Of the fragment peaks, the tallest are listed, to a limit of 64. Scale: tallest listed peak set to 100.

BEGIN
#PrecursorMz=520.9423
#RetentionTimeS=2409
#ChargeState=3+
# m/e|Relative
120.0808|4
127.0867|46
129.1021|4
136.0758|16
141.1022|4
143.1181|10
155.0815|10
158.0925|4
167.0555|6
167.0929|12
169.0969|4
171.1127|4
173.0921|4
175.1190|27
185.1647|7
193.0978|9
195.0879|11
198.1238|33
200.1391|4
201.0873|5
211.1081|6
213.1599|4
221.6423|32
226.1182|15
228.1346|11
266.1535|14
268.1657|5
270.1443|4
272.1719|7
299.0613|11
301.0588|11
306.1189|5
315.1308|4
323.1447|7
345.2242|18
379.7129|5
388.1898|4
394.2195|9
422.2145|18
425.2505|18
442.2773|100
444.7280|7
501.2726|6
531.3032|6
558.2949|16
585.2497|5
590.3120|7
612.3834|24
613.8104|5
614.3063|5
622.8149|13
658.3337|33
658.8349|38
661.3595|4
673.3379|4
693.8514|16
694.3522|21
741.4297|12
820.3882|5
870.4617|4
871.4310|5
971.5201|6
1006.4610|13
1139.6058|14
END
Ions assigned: 127.0867 = PG-CO internal; 141.1022 = PA-CO internal; 143.1181 = GL-CO internal; 155.0815 = PG internal; 158.0925 = y1-NH3; 167.0929 = GH-CO internal; 169.0969 = PA internal; 171.1127 = GL internal; 173.0921 = AT internal; 175.1190 = y1; 195.0879 = GH internal; 200.1391 = a2; 211.1081 = b2-NH3; 221.6423 = y4^2; 228.1346 = b2; 268.1657 = GLP internal; 270.1443 = PAT internal; 323.1447 = QGH internal; 345.2242 = y3; 394.2195 = a4; 422.2145 = b4; 425.2505 = y4-NH3; 442.2773 = y4; 585.2497 = PATEEG internal; 612.3834 = y6; 658.8349 = y13-NH3^2; 673.3379 = b7-H2O; 693.8514 = b14^2; 694.3522 = b14^2+i; 741.4297 = y7; 820.3882 = b8; 870.4617 = y8; 971.5201 = y9; 1006.4610 = b10; 1139.6058 = y11
Interpretation: VQGHPATEEGLPGIR (99%)
Modified residues: none; Theoretical neutral mass: 1559.8056 Da; Error: -0.3 ppm; Cleavages seen: 10 of 14; Source protein: Transketolase (tktA, A0A918USC2); Position in protein: 102-116; Species: Echinicola pacifica; Observed mass: 1559.805 Da; Residues whose order the peaks leave open: V1-Q2, G3-H4, P5-A6, G13-I14

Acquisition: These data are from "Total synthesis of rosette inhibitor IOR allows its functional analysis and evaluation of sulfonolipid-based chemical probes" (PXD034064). Protein digestion was performed with trypsin.